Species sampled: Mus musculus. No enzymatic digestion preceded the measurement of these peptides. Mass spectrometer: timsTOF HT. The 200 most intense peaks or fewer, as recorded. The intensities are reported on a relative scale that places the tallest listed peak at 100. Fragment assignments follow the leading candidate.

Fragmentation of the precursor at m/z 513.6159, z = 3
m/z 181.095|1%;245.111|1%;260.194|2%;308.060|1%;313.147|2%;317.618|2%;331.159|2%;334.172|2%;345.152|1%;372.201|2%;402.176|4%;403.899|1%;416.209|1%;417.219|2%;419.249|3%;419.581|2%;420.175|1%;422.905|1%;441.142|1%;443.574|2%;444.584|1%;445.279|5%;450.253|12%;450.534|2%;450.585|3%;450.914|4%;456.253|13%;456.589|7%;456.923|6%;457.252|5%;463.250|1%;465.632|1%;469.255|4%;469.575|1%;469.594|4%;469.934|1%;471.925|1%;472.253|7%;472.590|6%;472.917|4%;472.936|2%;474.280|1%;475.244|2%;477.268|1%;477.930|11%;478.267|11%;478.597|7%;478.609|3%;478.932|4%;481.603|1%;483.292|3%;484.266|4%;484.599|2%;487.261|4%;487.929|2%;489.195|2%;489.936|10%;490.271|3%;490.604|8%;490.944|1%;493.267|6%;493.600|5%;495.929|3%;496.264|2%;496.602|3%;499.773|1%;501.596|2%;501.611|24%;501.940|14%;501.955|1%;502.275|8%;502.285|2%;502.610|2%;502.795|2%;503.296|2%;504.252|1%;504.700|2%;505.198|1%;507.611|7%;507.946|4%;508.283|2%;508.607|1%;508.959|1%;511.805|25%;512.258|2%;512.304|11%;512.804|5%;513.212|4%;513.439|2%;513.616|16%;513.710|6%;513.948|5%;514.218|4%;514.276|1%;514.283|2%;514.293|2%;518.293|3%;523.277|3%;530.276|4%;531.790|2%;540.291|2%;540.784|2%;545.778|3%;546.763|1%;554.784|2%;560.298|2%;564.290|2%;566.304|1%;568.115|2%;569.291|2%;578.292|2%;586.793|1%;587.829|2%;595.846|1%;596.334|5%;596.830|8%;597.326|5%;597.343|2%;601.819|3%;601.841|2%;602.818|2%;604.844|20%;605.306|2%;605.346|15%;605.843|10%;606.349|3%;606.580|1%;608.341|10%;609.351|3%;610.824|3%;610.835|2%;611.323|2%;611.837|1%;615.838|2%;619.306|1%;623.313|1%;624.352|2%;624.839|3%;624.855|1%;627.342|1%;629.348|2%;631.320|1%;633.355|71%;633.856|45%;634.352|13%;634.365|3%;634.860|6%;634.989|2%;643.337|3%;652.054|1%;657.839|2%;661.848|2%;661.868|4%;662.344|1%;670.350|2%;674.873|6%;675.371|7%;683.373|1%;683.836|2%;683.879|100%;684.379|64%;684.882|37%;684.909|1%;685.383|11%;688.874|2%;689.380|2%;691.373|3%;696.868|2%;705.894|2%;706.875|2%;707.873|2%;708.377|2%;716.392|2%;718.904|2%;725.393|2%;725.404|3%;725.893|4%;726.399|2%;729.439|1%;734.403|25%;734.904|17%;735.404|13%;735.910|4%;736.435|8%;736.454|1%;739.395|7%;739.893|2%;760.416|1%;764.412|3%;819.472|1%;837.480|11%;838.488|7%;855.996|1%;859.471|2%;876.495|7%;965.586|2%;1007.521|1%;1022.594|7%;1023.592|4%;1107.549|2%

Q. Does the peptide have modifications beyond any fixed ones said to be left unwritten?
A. The answer is no.

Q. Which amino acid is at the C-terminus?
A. Lysine, K.

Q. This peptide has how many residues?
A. Residues: 14.

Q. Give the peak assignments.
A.
260.194 → y(2) +LK
445.279 → y(4) +NA
608.341 → y(5) +Y
736.435 → y(6) +K
837.480 → y(7) +T
419.249 → y(7)^2
965.586 → y(8) +K
483.292 → y(8)^2
1022.594 → y(9) +G
511.805 → y(9)^2
604.844 → y(10)^2 +W
633.355 → y(11)^2 +G
683.879 → y(12)^2 +T
456.253 → y(12)^3
734.403 → y(13)^2 +T
489.936 → y(13)^3
331.159 → b(4)
696.868 → b(13)^2
819.472 → y(7)-H2O
474.280 → y(8)-H2O^2
502.795 → y(9)-H2O^2
595.846 → y(10)-H2O^2
596.334 → y(10)-NH3^2
624.352 → y(11)-H2O^2
624.839 → y(11)-NH3^2
674.873 → y(12)-H2O^2
675.371 → y(12)-NH3^2
725.393 → y(13)-H2O^2
725.893 → y(13)-NH3^2
313.147 → b(4)-H2O
631.320 → b(12)-H2O^2
507.611 → p-H2O^3
513.616 → p^3
372.201 → internal WGK
402.176 → internal TGWG
456.589 → y(12)^3 13C
456.923 → y(12)^3 13C2
490.271 → y(13)^3 13C
503.296 → y(9)-H2O^2 13C
507.946 → p-H2O^3 13C
508.283 → p-H2O^3 13C2
512.304 → y(9)^2 13C
512.804 → y(9)^2 13C2
513.948 → p^3 13C
514.283 → p^3 13C2
605.346 → y(10)^2 13C
605.843 → y(10)^2 13C2
606.349 → y(10)^2 13C3
624.855 → y(11)-H2O^2 13C
633.856 → y(11)^2 13C
634.352 → y(11)^2 13C2
634.860 → y(11)^2 13C3
684.379 → y(12)^2 13C
684.882 → y(12)^2 13C2
685.383 → y(12)^2 13C3
726.399 → y(13)-NH3^2 13C
734.904 → y(13)^2 13C
735.404 → y(13)^2 13C2
735.910 → y(13)^2 13C3
838.488 → y(7) 13C
1023.592 → y(9) 13C

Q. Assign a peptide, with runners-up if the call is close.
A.
* ATTGWGKTKYNALK 0.99